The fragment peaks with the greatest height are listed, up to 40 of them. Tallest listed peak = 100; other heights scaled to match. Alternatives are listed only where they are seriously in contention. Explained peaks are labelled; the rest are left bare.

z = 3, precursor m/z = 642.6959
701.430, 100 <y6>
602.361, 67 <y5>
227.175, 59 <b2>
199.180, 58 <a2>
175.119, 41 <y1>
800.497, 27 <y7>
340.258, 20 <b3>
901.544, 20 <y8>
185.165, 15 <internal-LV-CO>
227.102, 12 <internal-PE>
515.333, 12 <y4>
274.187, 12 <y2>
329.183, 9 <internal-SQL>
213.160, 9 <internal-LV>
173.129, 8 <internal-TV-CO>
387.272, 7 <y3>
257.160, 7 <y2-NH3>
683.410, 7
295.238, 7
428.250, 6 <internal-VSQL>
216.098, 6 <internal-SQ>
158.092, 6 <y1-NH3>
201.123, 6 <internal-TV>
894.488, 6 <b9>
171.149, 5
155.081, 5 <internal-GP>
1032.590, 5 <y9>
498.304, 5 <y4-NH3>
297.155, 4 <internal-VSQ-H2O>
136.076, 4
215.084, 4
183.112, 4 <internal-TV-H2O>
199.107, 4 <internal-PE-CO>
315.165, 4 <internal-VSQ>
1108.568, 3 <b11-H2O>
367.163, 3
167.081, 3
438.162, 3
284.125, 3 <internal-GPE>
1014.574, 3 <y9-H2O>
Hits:
1) LLLVGDGPEMTVVSQLVR (99%)
Mods: none; Molecular formula: C85H148N22O26S; Monoisotopic mass: 1925.0656 Da; Precursor error: +0.1 ppm; Share of listed intensity explained: 94%; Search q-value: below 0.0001; Order not fixed by the main ion series: V4-E9

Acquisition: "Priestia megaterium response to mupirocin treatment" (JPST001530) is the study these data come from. Sample source (organism): Priestia megaterium NBRC 15308 = ATCC 14581. Sample details: strain: NBRC 15308 (ATCC 14581). Proteolysis was carried out with trypsin. Mass spectrometer: Q Exactive.